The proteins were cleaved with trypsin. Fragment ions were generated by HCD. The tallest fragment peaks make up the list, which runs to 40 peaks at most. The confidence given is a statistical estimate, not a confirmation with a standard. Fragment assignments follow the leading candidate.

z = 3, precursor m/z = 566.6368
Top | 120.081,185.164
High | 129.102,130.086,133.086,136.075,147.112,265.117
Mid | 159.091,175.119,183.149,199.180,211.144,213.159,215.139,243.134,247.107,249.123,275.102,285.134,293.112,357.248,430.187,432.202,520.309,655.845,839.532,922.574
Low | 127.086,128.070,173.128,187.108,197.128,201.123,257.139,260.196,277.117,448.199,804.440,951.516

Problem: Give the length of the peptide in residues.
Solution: 13 residues in total.

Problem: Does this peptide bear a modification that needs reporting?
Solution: None.

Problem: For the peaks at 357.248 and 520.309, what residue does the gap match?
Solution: Gap 163.061: tyrosine (Y), residue mass 163.063.

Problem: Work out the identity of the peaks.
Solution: 120.08 -> imm(F) | 129.10 -> y1-H2O | 130.09 -> y1-NH3 | 136.08 -> imm(Y) | 147.11 -> y1 | 183.15 -> PI-CO internal | 185.16 -> a2 | 211.14 -> PI internal | 213.16 -> b2 | 215.14 -> LE-CO internal | 243.13 -> LE internal | 257.14 -> FH-CO internal | 260.20 -> y2 | 265.12 -> EY-CO internal | 275.10 -> EY-H2O internal | 285.13 -> FH internal | 293.11 -> EY internal | 357.25 -> y3 | 432.20 -> FHF internal | 448.20 -> HFY internal | 520.31 -> y4 | 804.44 -> y6

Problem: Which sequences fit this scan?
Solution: VLEYELFHFYPIK (prob. 0.99)

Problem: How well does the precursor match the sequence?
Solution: With a calculated m/z of 566.6361, the error comes to +1.2 ppm.